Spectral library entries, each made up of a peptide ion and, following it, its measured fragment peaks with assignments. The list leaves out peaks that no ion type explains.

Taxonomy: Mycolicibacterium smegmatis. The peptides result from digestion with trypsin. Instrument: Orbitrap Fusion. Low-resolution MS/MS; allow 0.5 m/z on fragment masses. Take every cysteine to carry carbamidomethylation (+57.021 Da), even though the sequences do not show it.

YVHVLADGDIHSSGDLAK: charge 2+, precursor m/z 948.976
129.17 173 y1-H2O
235.09 102 a2
246.14 59 b2-NH3
331.27 68 y3
382.23 99 b3-H2O
400.19 999 b3
401.19 127 b3 isotope
471.31 120 a4
499.29 417 b4
500.35 70 b4 isotope
584.34 66 a5
590.35 83 y6
612.34 132 b5
613.37 44 b5 isotope
677.41 138 y7
683.47 98 b6
798.34 67 b7
814.46 180 y8
815.47 46 y8 isotope
818.09 244 y16^2+
927.54 160 y9
1099.65 129 y11
1100.54 78 y11 isotope
1214.58 165 y12
1285.71 248 y13
1286.59 80 y13 isotope
1398.74 242 y14
1399.72 70 y14 isotope
Certainty: high

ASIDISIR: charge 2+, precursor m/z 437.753
131.05 197 a2
141.07 84 b2-H2O
157.08 298 y1-H2O
159.16 245 b2
175.08 680 y1
254.22 136 b3-H2O
288.26 146 y2
358.17 97 y3-NH3
375.25 262 y3
488.29 624 y4
489.26 241 y4 isotope
603.34 999 y5
604.35 159 y5 isotope
716.48 208 y6
Certainty: high

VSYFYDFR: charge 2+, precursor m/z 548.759
120.23 50 imm F
136.12 862 imm Y
158.08 96 y1-NH3
159.02 308 a2
169.11 44 b2-H2O
175.17 191 y1
187.17 125 b2
322.25 999 y2 or a3
332.17 132 b3-H2O
420.16 80 y3-NH3
437.19 127 y3
600.31 345 y4
601.25 62 y4 isotope
747.34 480 y5
748.30 90 y5 isotope
910.43 280 y6
911.51 108 y6 isotope
997.43 354 y7
998.54 113 y7 isotope
Certainty: high

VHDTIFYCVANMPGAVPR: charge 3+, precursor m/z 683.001
120.24 261 imm F
136.10 822 imm Y
175.12 387 y1
272.19 152 y2
298.59 337 y6^2+
354.29 135 y3-NH3
371.28 126 y3
453.33 136 b4
499.42 251 y5
518.91 115 b8^2+
596.43 999 y6
597.43 193 y6 isotope
713.41 266 b6
714.40 127 b6 isotope
727.54 199 y7
841.46 236 y8
876.51 393 b7
877.57 119 b7 isotope
912.59 222 y9
1036.59 194 b8
Certainty: high

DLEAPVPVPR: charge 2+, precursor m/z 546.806
157.05 110 y1-H2O
201.15 999 a2
211.13 117 b2-H2O
229.12 477 b2
272.18 281 y2
358.17 170 b3
468.36 644 y4
469.42 102 y4 isotope
664.45 749 y6
665.32 213 y6 isotope
735.58 208 y7
736.44 109 y7 isotope
Certainty: high